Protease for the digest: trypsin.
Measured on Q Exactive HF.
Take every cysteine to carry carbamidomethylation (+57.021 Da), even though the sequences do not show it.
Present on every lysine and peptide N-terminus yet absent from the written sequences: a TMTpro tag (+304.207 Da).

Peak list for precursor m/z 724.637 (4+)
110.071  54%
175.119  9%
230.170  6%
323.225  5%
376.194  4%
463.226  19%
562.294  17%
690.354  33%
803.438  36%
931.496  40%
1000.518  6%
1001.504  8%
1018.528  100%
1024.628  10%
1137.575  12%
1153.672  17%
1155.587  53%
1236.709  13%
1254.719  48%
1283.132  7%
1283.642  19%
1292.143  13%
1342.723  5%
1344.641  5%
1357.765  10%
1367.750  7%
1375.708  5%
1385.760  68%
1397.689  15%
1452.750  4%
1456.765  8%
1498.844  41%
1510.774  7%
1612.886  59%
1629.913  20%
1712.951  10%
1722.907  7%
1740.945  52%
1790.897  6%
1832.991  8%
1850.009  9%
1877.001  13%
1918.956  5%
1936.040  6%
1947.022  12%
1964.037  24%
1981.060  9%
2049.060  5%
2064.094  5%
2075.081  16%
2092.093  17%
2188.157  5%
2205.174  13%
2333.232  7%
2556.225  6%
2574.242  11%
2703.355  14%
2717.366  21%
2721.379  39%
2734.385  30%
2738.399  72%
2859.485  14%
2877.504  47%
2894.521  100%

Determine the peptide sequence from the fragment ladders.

Precursor m/z 724.637 at 4+ works out to 2894.519 Da neutral mass.

From a start of water plus a proton (19.018), the y ions read from the C-terminal end:
y1 175.119: +156.101 = R
y3 376.194: +201.075 = a gap consistent with N + S
y4 463.226: +87.032 = S
y5 562.294: +99.068 = V
y6 690.354: +128.060 = Q
y7 803.438: +113.084 = L/I
y8 931.496: +128.058 = Q
y9 1018.528: +87.032 = S
y10 1155.587: +137.059 = H
y11 1283.642: +128.055 = Q
y12 1397.689: +114.047 = N
y13 1510.774: +113.085 = L/I
End of the y ladder to MH+: 1384.75 = residues not identified by this step

The b-ion series, read from the N-terminus, with a start of 1.007 (one proton):
b ion 1024.628: +1023.621 = residues not identified by this step
b ion 1153.672: +129.044 = E
b ion 1254.719: +101.047 = T
b ion 1385.760: +131.041 = M
b ion 1498.844: +113.084 = L/I
b ion 1612.886: +114.042 = N
b ion 1740.945: +128.059 = Q

Reading, N- to C-terminus: (1023.621 Da)ETMLNQHSQLQVS(201.075 Da)R (unresolved stretches are given as masses). Read L as L or I.

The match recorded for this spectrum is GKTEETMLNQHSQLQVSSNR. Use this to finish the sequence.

1023.621 Da is [+304.2071]-GK[+304.2071]TE, whose residues add up to 1023.621.
201.075 Da is SN, whose residues add up to 201.075.
Peptide mass: 2894.517 Da (calculated).

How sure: 99%
Fragment matches:
ion	m/z
immonium H	110.071
y1	175.119
y3	376.194
y4	463.226
y5	562.294
y6	690.354
y7	803.438
y8	931.496
y9-H2O	1000.518
y9-NH3	1001.504
y9	1018.528
b4	1024.628
y10-H2O	1137.575
b5	1153.672
y10	1155.587
b6-H2O	1236.709
b6	1254.719
y11	1283.642
a7	1357.765
b7-H2O	1367.750
b7	1385.760
y12	1397.689
b8	1498.844
y13	1510.774
b9	1612.886
a10	1712.951
b10	1740.945
b12-H2O	1947.022
b13-H2O	2075.081
b14-H2O	2188.157